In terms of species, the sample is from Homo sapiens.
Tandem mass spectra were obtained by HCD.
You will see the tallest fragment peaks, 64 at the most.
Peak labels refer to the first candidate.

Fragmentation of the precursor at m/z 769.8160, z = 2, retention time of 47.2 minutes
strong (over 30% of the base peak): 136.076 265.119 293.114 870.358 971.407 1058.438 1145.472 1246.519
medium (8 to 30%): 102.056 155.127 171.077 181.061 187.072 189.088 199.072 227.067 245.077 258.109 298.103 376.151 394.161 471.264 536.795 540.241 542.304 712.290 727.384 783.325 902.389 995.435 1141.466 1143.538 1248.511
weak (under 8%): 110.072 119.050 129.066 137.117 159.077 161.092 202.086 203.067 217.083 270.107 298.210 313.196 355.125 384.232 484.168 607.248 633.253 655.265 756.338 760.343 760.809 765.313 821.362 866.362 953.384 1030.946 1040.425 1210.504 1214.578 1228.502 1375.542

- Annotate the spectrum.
  y4 at 540.24; y5 +D at 655.27; y6 +G at 712.29; y7 +A at 783.33; y8 +S at 870.36; y9 +T at 971.41; y10 +S at 1058.44; y11 +S at 1145.47; y12 +T at 1246.52; b2 +YE at 293.11; b3 +T at 394.16; y2-18 at 203.07; y7-18 at 765.31; y10-18 at 1040.43; y12-18 at 1228.50; b3-18 at 376.15; a2 at 265.12; parent-18^2 at 760.81; internal AG at 129.07; internal SA at 159.08; internal TS-28 at 161.09; internal TS-18 at 171.08; internal TS at 189.09; immonium E at 102.06; immonium Y at 136.08

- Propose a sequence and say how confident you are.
    YETSSTSAGDRYDS	secure

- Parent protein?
  Protein phosphatase 1 regulatory subunit 12A (PPP1R12A, O14974), residues 890 to 903.

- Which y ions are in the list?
  y4, y5, y6, y7, y8, y9, y10, y11 and y12.